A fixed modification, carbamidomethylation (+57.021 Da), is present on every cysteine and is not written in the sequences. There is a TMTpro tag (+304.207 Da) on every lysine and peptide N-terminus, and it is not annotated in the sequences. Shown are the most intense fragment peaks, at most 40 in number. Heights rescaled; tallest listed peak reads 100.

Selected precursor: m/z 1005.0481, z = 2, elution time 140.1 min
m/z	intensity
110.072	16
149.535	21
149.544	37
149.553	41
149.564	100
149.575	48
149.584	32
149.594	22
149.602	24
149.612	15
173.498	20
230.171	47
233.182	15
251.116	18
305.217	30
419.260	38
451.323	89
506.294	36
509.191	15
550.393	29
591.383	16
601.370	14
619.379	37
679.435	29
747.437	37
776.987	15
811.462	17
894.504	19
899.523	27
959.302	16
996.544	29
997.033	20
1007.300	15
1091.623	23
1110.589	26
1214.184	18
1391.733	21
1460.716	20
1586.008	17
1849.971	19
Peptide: NSIQFTDGYEVK (high)
PTMs: only the fixed ones
Theoretical neutral mass: 2008.0763 Da
Share of listed intensity explained: 40%
Organism: Mus musculus
Order taken from the database: T6-D7, G8-Y9
Annotated peaks: 451.32: y1, 419.26: b1, 619.38: b3, 747.44: b4, 506.29: b2, 305.22: intact tag, 550.39: y2, 679.44: y3, 996.54: precursor-NH3 2+, 899.52: y5, 1110.59: b7, 894.50: b5, 591.38: a3, 601.37: b3-H2O

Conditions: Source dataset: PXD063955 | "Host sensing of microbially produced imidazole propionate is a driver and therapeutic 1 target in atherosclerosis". Source species: Mus musculus. Proteolytic enzyme: trypsin. Precursors were fragmented using HCD; instrument: Orbitrap Fusion.